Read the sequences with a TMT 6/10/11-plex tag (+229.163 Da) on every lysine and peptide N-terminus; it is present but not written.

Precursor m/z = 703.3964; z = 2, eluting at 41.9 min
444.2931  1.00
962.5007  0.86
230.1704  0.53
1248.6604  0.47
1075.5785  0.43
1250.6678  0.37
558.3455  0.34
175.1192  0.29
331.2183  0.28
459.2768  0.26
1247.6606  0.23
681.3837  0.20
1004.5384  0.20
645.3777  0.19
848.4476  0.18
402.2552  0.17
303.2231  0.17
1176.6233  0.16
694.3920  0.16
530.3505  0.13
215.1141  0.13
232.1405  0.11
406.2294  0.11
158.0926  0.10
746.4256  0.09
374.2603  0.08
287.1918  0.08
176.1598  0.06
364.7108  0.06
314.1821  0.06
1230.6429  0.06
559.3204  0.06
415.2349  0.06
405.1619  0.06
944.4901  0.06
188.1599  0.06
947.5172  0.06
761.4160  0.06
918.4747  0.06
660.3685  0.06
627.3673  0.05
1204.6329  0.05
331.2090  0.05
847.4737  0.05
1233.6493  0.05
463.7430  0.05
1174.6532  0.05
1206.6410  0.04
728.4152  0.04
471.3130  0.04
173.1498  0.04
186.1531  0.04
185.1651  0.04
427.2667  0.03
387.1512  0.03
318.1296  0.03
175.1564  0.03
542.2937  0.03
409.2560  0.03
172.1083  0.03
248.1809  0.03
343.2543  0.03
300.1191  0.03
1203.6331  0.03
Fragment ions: 158.0926 y1-17, 175.1192 y1, 215.1141 y2-17, 230.1704 intact tag, 232.1405 y2, 300.1191 internal TTD-18, 303.2231 a1, 314.1821 y3-17, 318.1296 internal TTD, 331.2090 y3, 331.2183 b1, 374.2603 a2, 402.2552 b2, 405.1619 internal STTD, 427.2667 y4-17, 444.2931 y4, 459.2768 b3, 530.3505 a4, 542.2937 y5-17, 558.3455 b4, 559.3204 y5, 627.3673 b5-18, 645.3777 b5, 660.3685 y6, 694.3920 parent-18^2+, 728.4152 b6-18, 746.4256 b6, 761.4160 y7, 847.4737 b7, 848.4476 y8, 944.4901 b8-18, 947.5172 y9, 962.5007 b8, 1004.5384 y10, 1075.5785 b9, 1174.6532 b10
Best hit: TAGVSTTDLVGR
Confidence: 99%
Other possibilities: n/a
Theoretical neutral mass: 1404.7775 Da; Error: +0.5 ppm; Intensity explained: 72%; Bonds covered: 11 of 11; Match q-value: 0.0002; Protein: ethanolamine-phosphate cytidylyltransferase (Pect, Q9VK25); Position in protein: 139-150; Organism: Drosophila melanogaster; Precursor neutral mass: 1404.778 Da; Residues whose order the peaks leave open: none

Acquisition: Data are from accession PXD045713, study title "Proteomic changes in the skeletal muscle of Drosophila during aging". Sample origin: Drosophila melanogaster. Experimental condition: run type: fraction series; strain: w1118; material: thorax (skeletal muscle), male; mixed conditions: age 1 week and 8 weeks; fraction: 14. Peptides were produced with trypsin as the protease. Fragmentation by HCD; spectra measured on Orbitrap Fusion.